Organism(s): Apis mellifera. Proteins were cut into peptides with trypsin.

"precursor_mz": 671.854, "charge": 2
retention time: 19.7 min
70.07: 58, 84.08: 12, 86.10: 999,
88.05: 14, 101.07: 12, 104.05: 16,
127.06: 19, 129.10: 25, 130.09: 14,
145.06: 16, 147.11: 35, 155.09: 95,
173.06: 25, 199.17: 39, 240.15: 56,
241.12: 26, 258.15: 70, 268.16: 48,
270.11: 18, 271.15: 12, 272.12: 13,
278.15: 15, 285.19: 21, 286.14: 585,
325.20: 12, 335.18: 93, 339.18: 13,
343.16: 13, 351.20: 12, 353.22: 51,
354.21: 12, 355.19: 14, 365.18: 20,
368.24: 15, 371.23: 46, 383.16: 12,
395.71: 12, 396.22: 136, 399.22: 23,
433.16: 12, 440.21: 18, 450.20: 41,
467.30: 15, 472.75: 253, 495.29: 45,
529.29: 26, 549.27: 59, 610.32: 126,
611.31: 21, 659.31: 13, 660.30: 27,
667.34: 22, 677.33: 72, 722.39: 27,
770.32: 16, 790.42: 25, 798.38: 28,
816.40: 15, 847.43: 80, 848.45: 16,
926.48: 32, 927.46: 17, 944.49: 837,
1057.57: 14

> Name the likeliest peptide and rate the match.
{"GDLIPGIQVDGMK": 0.99}

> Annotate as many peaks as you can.
immonium L/I 86.10, y9 944.49, b3 286.14, y9^2+ 472.75, PGIQ internal 396.22, PGIQVD internal 610.32, y3 335.18, y8 847.43, y6 677.33, a3 258.15, y5 549.27, immonium P 70.07, IPG internal 268.16, a4 371.23, PGIQV internal 495.29, y4 450.20, y1 147.11, y9-H2O 926.48, y6-NH3 660.30, y10^2+ 529.29, b2 173.06, y1-H2O 129.10, y7 790.42, b4 399.22, PGIQVD internal M+1 611.31, y9-NH3 927.46, a2 145.06, y8 M+1 848.45, immonium M 104.05, y2 278.15, y10 1057.57, y1-NH3 130.09, y6-H2O 659.31, VDG internal 272.12, QVD internal 343.16, y6^2+ 339.18, y7^2+ 395.71, immonium K-NH3 84.08, immonium Q 101.07

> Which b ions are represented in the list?
b2, b3 and b4.

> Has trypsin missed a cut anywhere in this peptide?
Missed sites: 0.